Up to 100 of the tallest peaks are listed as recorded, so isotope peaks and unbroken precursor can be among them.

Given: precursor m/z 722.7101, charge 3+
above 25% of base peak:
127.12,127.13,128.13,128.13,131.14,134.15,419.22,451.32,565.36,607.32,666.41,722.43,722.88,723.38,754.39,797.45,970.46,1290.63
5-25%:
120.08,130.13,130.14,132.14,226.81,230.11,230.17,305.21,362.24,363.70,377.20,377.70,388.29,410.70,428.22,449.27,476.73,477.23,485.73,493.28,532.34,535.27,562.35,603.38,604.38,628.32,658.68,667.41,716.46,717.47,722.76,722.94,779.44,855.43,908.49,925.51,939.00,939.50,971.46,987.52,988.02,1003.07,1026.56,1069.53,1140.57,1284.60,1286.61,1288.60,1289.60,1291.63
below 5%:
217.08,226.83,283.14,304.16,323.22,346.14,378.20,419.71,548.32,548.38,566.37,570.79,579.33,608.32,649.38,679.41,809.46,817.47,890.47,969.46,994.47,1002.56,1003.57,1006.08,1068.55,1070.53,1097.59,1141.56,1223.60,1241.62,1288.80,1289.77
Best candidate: (tmtpro)-GMNFTDVATQMTNK(tmtpro) - 99%
Modifications: a TMTpro tag on the N-terminus and a TMTpro tag on K14 | Theoretical neutral mass: 2165.1106 Da | Error: -1.0 ppm | Measured neutral mass: 2165.108 Da | Residues the ladder does not order: none
Labelled peaks:
b6 970.46
b3 607.32
y3 666.41
reporter 128.13
reporter 127.13
y2 565.36
reporter 131.14
reporter 127.12
y1 451.32
y4 797.45
reporter 134.15
b4 754.39
reporter 128.13
reporter 130.13
b7 1069.53
b6 isotope 971.46
Imm-F 120.08
cleaved tag 305.21
reporter 130.14
reporter 132.14
b8 1140.57
b2 493.28
b5 855.43
int TQ 230.11
y5 925.51
y6 1026.56
y3 isotope 667.41
b1 362.24
y5-NH3 908.49
y4-H2O 779.44
b3 isotope 608.32
b7 isotope 1070.53
y3-NH3 649.38
int TD 217.08
b9-H2O 1223.60
b9 1241.62
y7 1097.59
y2 isotope 566.37

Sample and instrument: Protease: trypsin. The instrument used was Orbitrap Fusion Lumos.